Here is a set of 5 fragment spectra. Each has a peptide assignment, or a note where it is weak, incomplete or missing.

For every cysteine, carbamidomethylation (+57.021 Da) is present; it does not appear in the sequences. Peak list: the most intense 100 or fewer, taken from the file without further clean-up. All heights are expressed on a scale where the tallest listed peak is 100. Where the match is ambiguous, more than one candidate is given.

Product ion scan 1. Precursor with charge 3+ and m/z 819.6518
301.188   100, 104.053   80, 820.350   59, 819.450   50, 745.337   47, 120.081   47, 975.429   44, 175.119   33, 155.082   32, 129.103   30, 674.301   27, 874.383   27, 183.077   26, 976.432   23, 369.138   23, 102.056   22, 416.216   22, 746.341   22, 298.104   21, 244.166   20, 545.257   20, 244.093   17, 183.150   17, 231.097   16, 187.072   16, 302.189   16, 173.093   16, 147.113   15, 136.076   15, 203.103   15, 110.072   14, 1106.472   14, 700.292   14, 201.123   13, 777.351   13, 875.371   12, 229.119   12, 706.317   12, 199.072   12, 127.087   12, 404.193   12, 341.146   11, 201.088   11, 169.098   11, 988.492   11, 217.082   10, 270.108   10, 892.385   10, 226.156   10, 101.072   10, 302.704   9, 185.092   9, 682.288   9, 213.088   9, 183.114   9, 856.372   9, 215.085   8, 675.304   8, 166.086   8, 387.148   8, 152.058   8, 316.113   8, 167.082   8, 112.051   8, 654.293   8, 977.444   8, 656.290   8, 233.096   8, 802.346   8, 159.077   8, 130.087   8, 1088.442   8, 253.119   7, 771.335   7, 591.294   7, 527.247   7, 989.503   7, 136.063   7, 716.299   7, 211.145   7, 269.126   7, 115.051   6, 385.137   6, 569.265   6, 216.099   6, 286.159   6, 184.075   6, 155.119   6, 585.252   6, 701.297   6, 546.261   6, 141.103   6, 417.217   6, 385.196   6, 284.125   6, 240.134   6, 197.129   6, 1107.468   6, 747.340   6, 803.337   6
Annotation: y1 +R (175.119), y3²⁺ +RR (244.166), b2 +EG (187.072), y13-H3PO4²⁺ (856.372), a1 (102.056), a2 (159.077), imm(F) (120.081)
Best match: EGCGNENCTT[+79.9663]PTCFTCRRR selected as M+1 0.15 or EGCGNENCT[+79.9663]TPTCFTCRRR selected as M+1 0.05 or EGCGNENCTTPTCFT[+79.9663]CRRR selected as M+1 0.05 or EGCGNENCTTPT[+79.9663]CFTCRRR selected as M+1 0.05
Localization is not certain.

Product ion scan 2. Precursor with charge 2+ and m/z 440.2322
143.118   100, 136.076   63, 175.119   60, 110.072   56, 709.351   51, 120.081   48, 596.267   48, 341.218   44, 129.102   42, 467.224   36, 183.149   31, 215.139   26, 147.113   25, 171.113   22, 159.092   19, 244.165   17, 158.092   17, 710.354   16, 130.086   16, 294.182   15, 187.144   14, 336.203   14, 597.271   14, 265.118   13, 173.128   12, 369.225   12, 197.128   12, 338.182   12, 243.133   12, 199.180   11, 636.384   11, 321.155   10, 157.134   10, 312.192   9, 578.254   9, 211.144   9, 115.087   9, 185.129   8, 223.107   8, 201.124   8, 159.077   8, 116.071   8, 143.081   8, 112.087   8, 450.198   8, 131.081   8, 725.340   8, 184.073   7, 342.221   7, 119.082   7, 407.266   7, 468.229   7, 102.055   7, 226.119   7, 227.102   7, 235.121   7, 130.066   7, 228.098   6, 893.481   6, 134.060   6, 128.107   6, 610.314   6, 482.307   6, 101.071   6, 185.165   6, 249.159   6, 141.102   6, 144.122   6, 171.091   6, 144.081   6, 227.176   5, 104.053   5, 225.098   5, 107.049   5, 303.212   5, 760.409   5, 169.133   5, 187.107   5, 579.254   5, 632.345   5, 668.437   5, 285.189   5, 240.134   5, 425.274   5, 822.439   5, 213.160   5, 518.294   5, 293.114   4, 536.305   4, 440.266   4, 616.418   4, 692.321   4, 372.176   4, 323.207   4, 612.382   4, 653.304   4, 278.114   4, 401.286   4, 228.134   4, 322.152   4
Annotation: -
Best match: unassigned

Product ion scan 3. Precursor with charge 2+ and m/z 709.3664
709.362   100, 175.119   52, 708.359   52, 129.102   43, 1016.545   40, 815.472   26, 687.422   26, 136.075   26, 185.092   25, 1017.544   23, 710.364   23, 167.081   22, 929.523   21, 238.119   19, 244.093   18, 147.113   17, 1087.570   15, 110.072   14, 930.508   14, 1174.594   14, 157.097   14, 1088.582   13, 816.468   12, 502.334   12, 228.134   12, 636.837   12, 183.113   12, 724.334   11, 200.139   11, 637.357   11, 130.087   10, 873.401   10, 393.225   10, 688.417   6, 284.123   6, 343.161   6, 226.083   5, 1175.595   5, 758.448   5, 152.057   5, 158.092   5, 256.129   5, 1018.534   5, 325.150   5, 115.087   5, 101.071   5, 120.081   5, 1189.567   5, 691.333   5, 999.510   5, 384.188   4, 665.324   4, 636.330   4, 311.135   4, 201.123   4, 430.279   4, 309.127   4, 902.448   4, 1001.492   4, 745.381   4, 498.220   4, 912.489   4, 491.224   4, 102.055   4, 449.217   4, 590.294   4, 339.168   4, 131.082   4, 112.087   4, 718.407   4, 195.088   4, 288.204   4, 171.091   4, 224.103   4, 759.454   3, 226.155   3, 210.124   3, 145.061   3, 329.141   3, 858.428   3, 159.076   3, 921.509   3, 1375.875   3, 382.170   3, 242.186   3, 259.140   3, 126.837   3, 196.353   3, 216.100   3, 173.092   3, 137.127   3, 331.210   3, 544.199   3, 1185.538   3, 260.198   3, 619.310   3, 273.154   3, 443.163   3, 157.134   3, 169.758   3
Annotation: y1 +R (175.119), y2 +L (288.204), y4 +TL (502.334), y6 +GQ (687.422), y7 +A (758.448), y8 +G (815.472), y9 +N (929.523), y10 +S (1016.545), y11 +A (1087.570), y12 +S (1174.594), y13²⁺ +P (636.330), b2 +GS (145.061), b4 +PS (329.141), y1-NH3 (158.092), y9-NH3 (912.489), y10-NH3 (999.510), b3-H2O (224.103), b4-H2O (311.135), b5-H2O (382.170), int(PSA-H2O) (238.119), int(PSA) (256.129), int(SPSA) (343.161), imm(Q) (101.071), imm(R-NH3) (112.087), y13²⁺ isotope (636.837), y7 isotope (759.454), y8 isotope (816.468), y10 isotope (1017.544), y11 isotope (1088.582), y12 isotope (1175.595)
Best match: GSPSASNGAGQTLLR selected as M+2 0.99
Mods: none
Bond coverage: 11 of 14
Order taken from the database: G1-S2, G10-Q11, T12-L13

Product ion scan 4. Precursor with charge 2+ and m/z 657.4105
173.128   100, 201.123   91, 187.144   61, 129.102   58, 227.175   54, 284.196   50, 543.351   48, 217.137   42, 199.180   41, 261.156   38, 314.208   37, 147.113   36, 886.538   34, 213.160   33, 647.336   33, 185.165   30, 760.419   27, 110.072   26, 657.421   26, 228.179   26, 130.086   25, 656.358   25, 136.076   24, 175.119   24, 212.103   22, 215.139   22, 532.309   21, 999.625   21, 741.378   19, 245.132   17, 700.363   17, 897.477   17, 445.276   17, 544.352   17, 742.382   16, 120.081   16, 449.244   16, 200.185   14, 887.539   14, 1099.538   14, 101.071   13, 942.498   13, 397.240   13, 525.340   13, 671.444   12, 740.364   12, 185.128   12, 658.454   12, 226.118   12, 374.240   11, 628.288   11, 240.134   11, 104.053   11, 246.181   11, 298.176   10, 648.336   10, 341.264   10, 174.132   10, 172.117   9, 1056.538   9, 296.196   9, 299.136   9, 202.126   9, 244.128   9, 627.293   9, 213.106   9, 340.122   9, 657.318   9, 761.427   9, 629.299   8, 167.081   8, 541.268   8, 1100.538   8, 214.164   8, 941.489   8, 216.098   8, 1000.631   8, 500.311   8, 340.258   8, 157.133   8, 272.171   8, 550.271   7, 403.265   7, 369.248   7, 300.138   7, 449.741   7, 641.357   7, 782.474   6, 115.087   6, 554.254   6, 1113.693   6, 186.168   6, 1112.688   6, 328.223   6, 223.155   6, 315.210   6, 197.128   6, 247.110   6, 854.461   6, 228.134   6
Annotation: y1 +K (147.113), y2 +V (246.181), y5 +PSL (543.351), y6 +K (671.444), y8 +SQ (886.538), y9 +L (999.625), y9²⁺ (500.311), y10 +I (1112.688), b2 +SI (201.123), b3 +I (314.208), y1-H2O (129.102), y1-NH3 (130.086), y5-H2O (525.340), y7-NH3 (782.474), b3-H2O (296.196), a2 (173.128), int(PSL) (298.176), int(IIL) (340.258), imm(Q) (101.071), a2 isotope (174.132), b2 isotope (202.126), b3 isotope (315.210), y5 isotope (544.352), y8 isotope (887.539), y9 isotope (1000.631), y10 isotope (1113.693)
Best match: SIILSQKPSLVK selected as M+1 0.99
Mods: none
Bond coverage: 7 of 11
Order taken from the database: S1-I2, S5-Q6, P8-L10

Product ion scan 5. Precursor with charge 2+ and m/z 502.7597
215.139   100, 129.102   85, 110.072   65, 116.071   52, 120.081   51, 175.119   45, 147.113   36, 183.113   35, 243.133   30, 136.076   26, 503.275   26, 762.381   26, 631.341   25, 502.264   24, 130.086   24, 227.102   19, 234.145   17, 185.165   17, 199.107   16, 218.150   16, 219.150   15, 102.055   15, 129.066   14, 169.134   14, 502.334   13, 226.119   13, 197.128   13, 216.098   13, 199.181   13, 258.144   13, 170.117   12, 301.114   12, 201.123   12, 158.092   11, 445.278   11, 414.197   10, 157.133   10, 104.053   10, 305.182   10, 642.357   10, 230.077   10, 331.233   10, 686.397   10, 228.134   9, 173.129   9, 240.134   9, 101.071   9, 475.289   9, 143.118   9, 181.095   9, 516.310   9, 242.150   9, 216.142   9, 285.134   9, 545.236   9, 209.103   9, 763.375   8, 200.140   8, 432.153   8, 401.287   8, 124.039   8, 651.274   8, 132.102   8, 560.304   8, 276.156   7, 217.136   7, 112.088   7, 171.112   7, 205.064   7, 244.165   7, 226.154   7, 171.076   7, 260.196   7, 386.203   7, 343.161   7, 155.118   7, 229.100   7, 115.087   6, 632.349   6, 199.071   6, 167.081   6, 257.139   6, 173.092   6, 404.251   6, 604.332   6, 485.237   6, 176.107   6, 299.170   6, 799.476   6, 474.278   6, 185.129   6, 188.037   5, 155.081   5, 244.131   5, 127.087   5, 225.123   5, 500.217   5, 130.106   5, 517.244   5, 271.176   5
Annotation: y1 +K (147.113), y2 +A (218.150), y3 +L (331.233), y4 +N (445.278), y5 +D (560.304), y6 +A (631.341), y7 +M (762.381), b2 +VE[+14.0157] (243.133), y1-H2O (129.102), y1-NH3 (130.086), y2-H2O (200.140), y2-NH3 (201.123), b2-H2O (225.123), a2 (215.139), int(NLA) (299.170), int(ADN) (301.114), int(DNL) (343.161), int(ADNL) (414.197), int(MADN) (432.153), imm(M) (104.053), y1-H2O isotope (130.106), a2 isotope (216.142), y6 isotope (632.349)
Best match: VE[+14.0157]MADNLAK 0.90
Mods: methylation on E2
Bond coverage: 7 of 8
Order taken from the database: V1-E2

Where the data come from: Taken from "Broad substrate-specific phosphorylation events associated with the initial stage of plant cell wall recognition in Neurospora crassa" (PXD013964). Sample organism: Neurospora crassa. Digestion of the proteins employed trypsin. Acquired on Q Exactive.